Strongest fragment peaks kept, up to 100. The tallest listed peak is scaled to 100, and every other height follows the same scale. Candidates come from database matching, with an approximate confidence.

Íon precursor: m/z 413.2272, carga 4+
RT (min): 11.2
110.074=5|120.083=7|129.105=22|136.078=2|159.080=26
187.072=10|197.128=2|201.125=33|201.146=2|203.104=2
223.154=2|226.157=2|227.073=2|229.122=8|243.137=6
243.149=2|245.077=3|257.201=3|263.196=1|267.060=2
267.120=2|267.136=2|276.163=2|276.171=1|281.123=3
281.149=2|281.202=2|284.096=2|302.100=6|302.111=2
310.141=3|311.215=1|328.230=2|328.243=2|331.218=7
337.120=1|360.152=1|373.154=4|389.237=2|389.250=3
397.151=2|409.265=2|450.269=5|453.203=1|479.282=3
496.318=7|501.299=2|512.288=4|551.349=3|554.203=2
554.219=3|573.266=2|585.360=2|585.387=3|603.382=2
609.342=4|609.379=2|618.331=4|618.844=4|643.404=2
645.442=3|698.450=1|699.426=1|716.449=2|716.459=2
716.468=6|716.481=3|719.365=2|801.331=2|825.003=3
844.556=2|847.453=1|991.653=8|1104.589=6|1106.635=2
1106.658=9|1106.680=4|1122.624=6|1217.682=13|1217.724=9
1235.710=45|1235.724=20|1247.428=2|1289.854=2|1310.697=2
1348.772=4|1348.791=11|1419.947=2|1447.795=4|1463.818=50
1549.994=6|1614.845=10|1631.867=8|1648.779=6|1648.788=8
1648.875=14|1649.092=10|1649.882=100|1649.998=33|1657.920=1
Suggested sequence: DADIEDFKAKKKEL [high, 99%]
Chemical formula: C73H120N18O25
Explained intensity: 44%
Cleavages seen: 10 of 13
Organism: Homo sapiens
Precursor neutral mass: 1648.880 Da
Order taken from the database: K12-L14
What each peak is: 389.24 y3 +KEL, 645.44 y5 +KK, 716.47 y6 +A, 844.56 y7 +K, 496.32 y8^2 +F, 331.22 y8^3, 1106.66 y9 +D, 1235.71 y10 +E, 1348.79 y11 +I, 450.27 y11^3, 1463.82 y12 +D, 512.29 y13^3 +A, 187.07 b2 +DA, 302.10 b3 +D, 243.14 y2-H2O, 698.45 y6-H2O, 1217.68 y10-H2O, 609.34 y10-H2O^2, 1649.88 parent, 120.08 immonium F

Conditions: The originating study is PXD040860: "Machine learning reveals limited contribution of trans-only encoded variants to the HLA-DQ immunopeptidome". Taxonomy: Homo sapiens. Sample details: run type: fraction series; strain: IHW09100; material: HLA-homozygous B lymphoblastoid cells; medium: RPMI with 15% fetal bovine serum and sodium pyruvate; extract: HLA-DQ-bound peptides (SPVL3 antibody affinity eluate); fraction: RP-HPLC fraction 18. Protease treatment was omitted before the peptides were measured. The spectra were recorded on TripleTOF 5600.